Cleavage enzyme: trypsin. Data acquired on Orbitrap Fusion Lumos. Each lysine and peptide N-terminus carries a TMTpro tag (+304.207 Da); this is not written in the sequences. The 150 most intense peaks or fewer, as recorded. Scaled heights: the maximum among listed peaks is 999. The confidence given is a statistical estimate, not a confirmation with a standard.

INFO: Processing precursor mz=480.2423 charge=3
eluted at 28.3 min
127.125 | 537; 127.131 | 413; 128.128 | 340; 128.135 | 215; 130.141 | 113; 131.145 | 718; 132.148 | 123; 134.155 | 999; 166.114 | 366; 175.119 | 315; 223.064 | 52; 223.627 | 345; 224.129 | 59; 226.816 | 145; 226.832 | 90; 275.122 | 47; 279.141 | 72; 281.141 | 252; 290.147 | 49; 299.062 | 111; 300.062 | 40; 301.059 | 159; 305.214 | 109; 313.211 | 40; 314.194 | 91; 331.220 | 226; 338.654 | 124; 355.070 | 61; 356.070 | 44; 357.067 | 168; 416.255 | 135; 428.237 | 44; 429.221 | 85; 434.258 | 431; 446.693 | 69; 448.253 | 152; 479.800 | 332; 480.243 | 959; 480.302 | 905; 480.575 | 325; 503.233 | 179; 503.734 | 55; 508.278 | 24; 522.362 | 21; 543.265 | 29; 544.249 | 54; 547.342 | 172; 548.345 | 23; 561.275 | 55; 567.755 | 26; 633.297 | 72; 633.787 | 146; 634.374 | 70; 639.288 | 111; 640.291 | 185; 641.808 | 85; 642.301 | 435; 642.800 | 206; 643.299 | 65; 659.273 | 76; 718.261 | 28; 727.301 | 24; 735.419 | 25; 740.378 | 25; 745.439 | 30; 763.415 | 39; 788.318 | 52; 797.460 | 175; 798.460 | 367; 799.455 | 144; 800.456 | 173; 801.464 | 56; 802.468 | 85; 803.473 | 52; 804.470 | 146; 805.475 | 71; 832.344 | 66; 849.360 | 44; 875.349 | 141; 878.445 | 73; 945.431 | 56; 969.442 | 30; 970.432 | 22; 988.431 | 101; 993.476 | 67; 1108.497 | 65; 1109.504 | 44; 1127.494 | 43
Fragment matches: 127.125 -> reporter ion, 127.131 -> reporter ion, 128.128 -> reporter ion, 128.135 -> reporter ion, 130.141 -> reporter ion, 131.145 -> reporter ion, 132.148 -> reporter ion, 134.155 -> reporter ion, 166.114 -> y2++, 175.119 -> y1+, 223.627 -> y3++, 224.129 -> y3++ iso1, 281.141 -> y4++, 305.214 -> whole tag, 313.211 -> y2-H2O+, 314.194 -> y2-NH3+, 331.220 -> y2+, 338.654 -> y5++, 428.237 -> y3-H2O+, 429.221 -> y3-NH3+, 434.258 -> b1+, 446.693 -> y7++, 480.243 -> precursor+++, 480.575 -> precursor+++ iso1, 503.233 -> y8++, 503.734 -> y8++ iso1, 543.265 -> y4-H2O+, 544.249 -> y4-NH3+, 547.342 -> b2+, 548.345 -> b2+ iso1, 561.275 -> y4+, 634.374 -> b3+, 659.273 -> y5-NH3+, 735.419 -> a4+, 763.415 -> b4+, 788.318 -> y6-NH3+, 875.349 -> y7-NH3+, 878.445 -> b5+, 988.431 -> y8-NH3+, 993.476 -> b6+, 1108.497 -> b7+, 1109.504 -> b7+ iso1
Candidates, best first: {"EISEDDDRR": "near certain, 99%"}
Theoretical neutral mass: 1437.7020 Da | Precursor error: +2.1 ppm | Bonds covered: 8 of 8 | Neutral mass: 1437.705 Da